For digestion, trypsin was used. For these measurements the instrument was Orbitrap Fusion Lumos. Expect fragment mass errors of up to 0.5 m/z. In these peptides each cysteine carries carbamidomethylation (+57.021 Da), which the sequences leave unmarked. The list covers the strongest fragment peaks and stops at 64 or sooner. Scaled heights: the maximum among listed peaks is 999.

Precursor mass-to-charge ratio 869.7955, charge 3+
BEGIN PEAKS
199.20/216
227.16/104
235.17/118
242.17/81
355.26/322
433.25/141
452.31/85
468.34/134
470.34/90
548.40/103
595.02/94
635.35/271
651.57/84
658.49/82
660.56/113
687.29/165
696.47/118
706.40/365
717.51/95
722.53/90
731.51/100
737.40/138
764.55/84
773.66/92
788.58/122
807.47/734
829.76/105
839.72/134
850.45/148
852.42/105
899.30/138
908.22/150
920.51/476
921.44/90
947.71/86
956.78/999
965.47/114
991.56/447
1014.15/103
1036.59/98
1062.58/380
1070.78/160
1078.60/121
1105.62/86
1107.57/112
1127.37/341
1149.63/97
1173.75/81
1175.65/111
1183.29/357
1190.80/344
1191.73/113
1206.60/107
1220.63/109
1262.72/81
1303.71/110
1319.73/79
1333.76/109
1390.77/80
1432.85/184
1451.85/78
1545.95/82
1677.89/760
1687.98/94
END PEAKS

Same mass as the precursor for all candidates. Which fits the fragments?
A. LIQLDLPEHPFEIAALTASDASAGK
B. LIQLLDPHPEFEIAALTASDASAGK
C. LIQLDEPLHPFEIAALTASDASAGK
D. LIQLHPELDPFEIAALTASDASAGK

Candidate B.

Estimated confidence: near certain, 99%
Ion assignments:
956.78  y_19++
1677.89  y_17
807.47  y_9
920.51  y_10
991.56  y_11
1062.58  y_12
706.40  y_8
1127.37  y_22++
355.26  b_3
635.35  y_7
199.20  a_2
1432.85  b_12
1070.78  y_21++
908.22  y_18++
433.25  y_5
468.34  b_4
839.72  y_17++
696.47  b_6
1175.65  y_13
1303.71  b_11
227.16  b_2
548.40  y_6
1014.15  y_20++
1687.98  b_15
773.66  b_13++
921.44  y_10 isotope
947.71  y_19-H2O++
764.55  b_13-H2O++
1545.95  b_13
1451.85  y_15